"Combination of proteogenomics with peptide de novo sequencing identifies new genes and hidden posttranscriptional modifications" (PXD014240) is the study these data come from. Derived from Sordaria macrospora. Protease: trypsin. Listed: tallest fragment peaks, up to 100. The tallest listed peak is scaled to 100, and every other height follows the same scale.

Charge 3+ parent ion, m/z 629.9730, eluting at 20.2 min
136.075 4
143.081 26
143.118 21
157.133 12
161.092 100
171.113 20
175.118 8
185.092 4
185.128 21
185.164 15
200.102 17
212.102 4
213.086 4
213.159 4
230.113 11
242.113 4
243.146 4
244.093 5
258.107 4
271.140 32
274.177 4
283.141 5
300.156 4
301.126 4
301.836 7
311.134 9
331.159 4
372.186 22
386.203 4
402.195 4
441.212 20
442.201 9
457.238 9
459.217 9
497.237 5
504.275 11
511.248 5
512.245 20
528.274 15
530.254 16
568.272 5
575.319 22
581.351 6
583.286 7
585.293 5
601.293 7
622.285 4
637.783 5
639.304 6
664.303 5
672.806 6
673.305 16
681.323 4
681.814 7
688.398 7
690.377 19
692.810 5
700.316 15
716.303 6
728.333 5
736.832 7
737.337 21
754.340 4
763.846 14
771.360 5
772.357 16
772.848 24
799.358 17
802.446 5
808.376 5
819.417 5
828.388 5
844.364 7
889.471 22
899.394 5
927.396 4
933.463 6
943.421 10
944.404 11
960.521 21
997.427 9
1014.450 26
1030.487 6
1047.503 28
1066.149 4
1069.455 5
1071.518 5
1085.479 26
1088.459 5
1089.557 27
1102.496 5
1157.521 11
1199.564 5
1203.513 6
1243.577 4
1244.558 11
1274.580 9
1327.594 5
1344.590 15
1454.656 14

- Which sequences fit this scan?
  AAQTSAADQDQKEQAAIAA
Match probability: 0.99

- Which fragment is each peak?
  143.08: b2; 161.09: y2; 212.10: internal-SAA-H2O; 230.11: internal-SAA; 243.15: a3; 258.11: internal-AAD; 271.14: b3; 274.18: y3; 331.16: internal-TSAA; 372.19: b4; 386.20: internal-QKE; 441.21: b5-H2O; 442.20: b5-NH3; 457.24: internal-KEQA; 459.22: b5; 512.25: b6-H2O; 530.25: b6; 583.29: b7-H2O; 601.29: b7; 664.30: b13-NH3++; 672.81: b13++; 728.33: b14-NH3++; 736.83: b14++; 763.85: b15-NH3++; 772.36: b15++; 799.36: b16-NH3++; 844.36: b9; 1069.46: b11-H2O; 1327.59: b13-NH3; 1344.59: b13; 1454.66: b14-H2O